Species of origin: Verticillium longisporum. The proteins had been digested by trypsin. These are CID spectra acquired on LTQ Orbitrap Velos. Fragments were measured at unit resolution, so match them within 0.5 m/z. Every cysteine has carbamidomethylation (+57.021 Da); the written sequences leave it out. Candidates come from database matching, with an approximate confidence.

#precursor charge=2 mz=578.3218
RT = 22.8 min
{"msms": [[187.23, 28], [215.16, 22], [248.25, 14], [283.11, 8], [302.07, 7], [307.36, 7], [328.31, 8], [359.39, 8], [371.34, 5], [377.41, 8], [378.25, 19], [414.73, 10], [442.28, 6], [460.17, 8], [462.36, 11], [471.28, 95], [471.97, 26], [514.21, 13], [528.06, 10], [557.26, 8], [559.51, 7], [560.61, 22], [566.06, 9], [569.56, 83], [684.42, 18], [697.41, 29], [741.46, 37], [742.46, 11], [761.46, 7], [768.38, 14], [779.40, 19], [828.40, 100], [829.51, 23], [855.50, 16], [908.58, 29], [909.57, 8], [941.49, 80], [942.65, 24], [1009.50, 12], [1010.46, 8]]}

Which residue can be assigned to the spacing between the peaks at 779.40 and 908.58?
The step is 129.18; glutamate (E) has residue mass 129.04 and matches it.

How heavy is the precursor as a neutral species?
1154.629 Da, i.e. (m/z − 1.00728) × 2.

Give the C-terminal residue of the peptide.
It is lysine (K).

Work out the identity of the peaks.
| m/z | ion |
|---|---|
| 248.25 | y(2) |
| 514.21 | y(4) |
| 684.42 | y(6) |
| 741.46 | y(7) |
| 371.34 | y(7)²⁺ |
| 828.40 | y(8) |
| 414.73 | y(8)²⁺ |
| 941.49 | y(9) |
| 471.28 | y(9)²⁺ |
| 528.06 | y(10)²⁺ |
| 215.16 | b(2) |
| 328.31 | b(3) |
| 779.40 | b(8) |
| 908.58 | b(9) |
| 1009.50 | b(10) |
| 462.36 | y(9)-H2O²⁺ |
| 761.46 | b(8)-H2O |
| 187.23 | a(2) |
| 569.56 | parent-H2O²⁺ |
| 742.46 | y(7)+i |
| 829.51 | y(8)+i |
| 909.57 | b(9)+i |
| 942.65 | y(9)+i |
| 1010.46 | b(10)+i |

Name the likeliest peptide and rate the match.
  TLLSGGIHETK: very high, 99%

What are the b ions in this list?
b2, b3, b8, b9 and b10.

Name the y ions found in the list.
y2, y4, y6, y7, y8, y9 and y10.